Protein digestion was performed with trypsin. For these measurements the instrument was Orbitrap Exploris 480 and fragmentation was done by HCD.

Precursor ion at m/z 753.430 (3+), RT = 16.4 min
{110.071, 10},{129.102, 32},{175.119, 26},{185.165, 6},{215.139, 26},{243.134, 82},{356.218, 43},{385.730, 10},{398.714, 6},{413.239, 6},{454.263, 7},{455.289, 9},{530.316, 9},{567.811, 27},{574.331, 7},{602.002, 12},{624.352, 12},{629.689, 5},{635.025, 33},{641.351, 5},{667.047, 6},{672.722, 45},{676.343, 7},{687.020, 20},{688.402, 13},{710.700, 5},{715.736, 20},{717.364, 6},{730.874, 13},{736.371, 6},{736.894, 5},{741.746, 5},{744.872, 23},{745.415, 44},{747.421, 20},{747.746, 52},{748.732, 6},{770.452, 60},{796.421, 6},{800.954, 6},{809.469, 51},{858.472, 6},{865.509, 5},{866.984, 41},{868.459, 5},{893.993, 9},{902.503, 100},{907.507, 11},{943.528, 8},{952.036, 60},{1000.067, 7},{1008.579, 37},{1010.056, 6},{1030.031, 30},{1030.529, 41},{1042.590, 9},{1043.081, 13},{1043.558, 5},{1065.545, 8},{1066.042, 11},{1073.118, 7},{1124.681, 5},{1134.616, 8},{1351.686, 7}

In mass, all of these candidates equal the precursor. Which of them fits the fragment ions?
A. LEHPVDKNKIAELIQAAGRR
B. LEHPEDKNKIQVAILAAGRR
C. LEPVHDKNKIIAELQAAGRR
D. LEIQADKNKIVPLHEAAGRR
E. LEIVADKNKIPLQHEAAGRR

Option E: LEIVADKNKIPLQHEAAGRR. For the b and y ions, the match counts are 7 for A, 6 for B, 7 for C, 10 for D and 20 for E.

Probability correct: 99%
Fragment matches: 110.071 -> imm. H, 175.119 -> y1, 215.139 -> a2, 243.134 -> b2, 356.218 -> b3, 398.714 -> y7²⁺, 413.239 -> int(EIVA), 455.289 -> b4, 530.316 -> y5, 567.811 -> y10²⁺, 624.352 -> y11²⁺, 635.025 -> y17³⁺, 641.351 -> b6, 672.722 -> y18³⁺, 676.343 -> int(PLQHEA), 688.402 -> y12²⁺, 715.736 -> y19³⁺, 745.415 -> y13²⁺, 747.421 -> parent-H2O³⁺, 747.746 -> parent-NH3³⁺, 796.421 -> y7, 800.954 -> y14-NH3²⁺, 809.469 -> y14²⁺, 858.472 -> y15-NH3²⁺, 866.984 -> y15²⁺, 893.993 -> y16-NH3²⁺, 902.503 -> y16²⁺, 943.528 -> y17-NH3²⁺, 952.036 -> y17²⁺, 1000.067 -> y18-NH3²⁺, 1008.579 -> y18²⁺, 1042.590 -> b19²⁺, 1124.681 -> b10, 1134.616 -> y10
Another precursor seems to contribute: KAPARPGFPQGEDHPVVNVSR, charge 3, m/z 753.40; its peaks: 574.331 -> y5, 770.452 -> y7, 907.507 -> y8, 1351.686 -> b13